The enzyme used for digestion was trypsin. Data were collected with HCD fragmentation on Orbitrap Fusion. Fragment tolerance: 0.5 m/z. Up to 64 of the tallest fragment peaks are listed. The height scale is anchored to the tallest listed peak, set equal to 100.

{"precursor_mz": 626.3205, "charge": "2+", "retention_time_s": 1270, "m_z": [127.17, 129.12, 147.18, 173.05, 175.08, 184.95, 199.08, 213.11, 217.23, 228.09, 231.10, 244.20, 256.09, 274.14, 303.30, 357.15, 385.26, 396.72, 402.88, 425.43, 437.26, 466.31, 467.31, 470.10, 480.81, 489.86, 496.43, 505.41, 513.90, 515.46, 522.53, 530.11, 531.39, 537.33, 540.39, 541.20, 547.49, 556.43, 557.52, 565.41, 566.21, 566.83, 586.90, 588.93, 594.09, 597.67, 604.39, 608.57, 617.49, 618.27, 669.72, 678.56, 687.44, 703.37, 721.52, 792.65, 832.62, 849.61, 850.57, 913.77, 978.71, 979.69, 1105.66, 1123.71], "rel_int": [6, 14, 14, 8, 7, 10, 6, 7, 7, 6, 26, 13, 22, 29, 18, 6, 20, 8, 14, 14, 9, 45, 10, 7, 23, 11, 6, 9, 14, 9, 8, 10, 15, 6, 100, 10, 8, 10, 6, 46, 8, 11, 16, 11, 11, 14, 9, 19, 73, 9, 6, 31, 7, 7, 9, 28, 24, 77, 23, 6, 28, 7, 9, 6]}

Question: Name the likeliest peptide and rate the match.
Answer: GDTEGNLVYRK
Assignment confidence: high, 99%

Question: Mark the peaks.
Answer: y1-H2O at 129.12; y1 at 147.18; b2 at 173.05; b3-H2O at 256.09; b3 at 274.14; y2 at 303.30; b4-H2O at 385.26; y6^2 at 396.72; y7^2 at 425.43; y3 at 466.31; y3 iso1 at 467.31; y8^2 at 489.86; y9^2 at 540.39; y4-H2O at 547.49; y4 at 565.41; y4 iso1 at 566.21; precursor-H2O^2 at 617.49; y5 at 678.56; b7 at 687.44; y6 at 792.65; y7 at 849.61; y7 iso1 at 850.57; y8 at 978.71; y8 iso1 at 979.69; b10 at 1105.66